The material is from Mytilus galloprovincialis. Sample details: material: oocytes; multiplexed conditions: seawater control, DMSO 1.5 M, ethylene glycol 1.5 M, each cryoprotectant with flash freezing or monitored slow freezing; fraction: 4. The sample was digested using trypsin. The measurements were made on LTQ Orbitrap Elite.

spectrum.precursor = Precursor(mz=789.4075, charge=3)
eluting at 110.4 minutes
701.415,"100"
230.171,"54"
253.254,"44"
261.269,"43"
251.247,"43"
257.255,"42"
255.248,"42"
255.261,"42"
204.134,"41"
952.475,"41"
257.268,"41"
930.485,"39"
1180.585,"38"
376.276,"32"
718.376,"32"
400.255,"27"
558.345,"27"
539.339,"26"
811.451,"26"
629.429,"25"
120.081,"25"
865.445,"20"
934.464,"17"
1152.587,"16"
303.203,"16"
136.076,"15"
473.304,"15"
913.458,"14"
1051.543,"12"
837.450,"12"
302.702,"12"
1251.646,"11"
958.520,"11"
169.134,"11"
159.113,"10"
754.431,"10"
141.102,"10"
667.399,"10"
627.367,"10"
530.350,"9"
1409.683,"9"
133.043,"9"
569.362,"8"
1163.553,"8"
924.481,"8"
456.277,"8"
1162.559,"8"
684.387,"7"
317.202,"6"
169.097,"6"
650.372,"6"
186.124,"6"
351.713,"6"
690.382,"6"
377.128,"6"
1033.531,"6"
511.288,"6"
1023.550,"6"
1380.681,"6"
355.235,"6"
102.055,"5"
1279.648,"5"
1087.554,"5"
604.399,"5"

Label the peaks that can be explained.
ion	m/z
y1	376.276
y2	539.339
y3	667.399
y4	754.431
y5	811.451
y6	958.520
y7	1087.554
b1	317.202
b2	473.304
b4	701.415
b6	930.485
b8	1180.585
b9	1279.648
y3-NH3	650.372
b2-NH3	456.277
b3-NH3	569.362
b4-NH3	684.387
b6-NH3	913.458
b8-H2O	1162.559
b8-NH3	1163.553
a8	1152.587
a9	1251.646
imm. E	102.055
imm. F	120.081
imm. Y	136.076
cleaved tag	230.171

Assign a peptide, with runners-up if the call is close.
[TMT6plex]-SRLN[Deamidated]NDYSVEFGSQYK[TMT6plex], probability 0.98

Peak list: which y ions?
y1, y2, y3, y4, y5, y6 and y7.

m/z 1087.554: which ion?
Ion: y7. m/z: 1087.554. Corresponds to the last 7 residues (EFGSQYK), charge 1+.

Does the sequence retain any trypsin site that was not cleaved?
Missed sites: 1, after R2.

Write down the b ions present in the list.
b1, b2, b4, b6, b8 and b9.